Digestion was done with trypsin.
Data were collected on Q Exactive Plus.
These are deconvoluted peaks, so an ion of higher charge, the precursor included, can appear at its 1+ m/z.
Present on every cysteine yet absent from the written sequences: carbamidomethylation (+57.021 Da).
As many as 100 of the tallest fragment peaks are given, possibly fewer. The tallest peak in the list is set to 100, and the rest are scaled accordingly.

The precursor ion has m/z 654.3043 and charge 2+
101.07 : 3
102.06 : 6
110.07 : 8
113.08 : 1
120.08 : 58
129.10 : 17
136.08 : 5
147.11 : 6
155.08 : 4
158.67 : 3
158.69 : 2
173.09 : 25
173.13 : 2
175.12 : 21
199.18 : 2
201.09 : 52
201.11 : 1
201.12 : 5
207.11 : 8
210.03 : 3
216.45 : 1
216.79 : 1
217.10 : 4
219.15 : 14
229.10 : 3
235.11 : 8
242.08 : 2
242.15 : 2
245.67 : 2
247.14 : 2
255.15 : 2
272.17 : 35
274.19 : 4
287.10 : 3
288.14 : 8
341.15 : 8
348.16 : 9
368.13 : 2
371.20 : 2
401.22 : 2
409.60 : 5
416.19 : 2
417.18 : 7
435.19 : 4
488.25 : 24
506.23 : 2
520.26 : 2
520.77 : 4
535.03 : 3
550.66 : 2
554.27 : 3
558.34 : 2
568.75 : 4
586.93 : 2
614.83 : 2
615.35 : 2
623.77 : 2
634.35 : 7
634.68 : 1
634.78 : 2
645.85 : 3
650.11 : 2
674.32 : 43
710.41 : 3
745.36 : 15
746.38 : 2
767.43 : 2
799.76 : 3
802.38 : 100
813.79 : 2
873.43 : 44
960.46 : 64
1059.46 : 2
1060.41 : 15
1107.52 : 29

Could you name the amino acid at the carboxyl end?
It is arginine (R).

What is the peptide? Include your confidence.
  AEFSAGAWSEPR	secure, 99%

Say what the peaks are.
imm. E (102.06) | imm. F (120.08) | a2 (173.09) | y1 (175.12) | b2 (201.09) | FS-CO internal (207.11) | FS-H2O internal (217.10) | FS internal (235.11) | y2-NH3 (255.15) | y2 (272.17) | b3 (348.16) | y3 (401.22) | b4-H2O (417.18) | b4 (435.19) | y4 (488.25) | b5 (506.23) | y10^2 (554.27) | y5 (674.32) | y6 (745.36) | y7 (802.38) | y8 (873.43) | y9 (960.46) | y10 (1107.52)

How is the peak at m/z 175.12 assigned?
Identity of m/z 175.12: y1 - the last residue (R), charge 1+.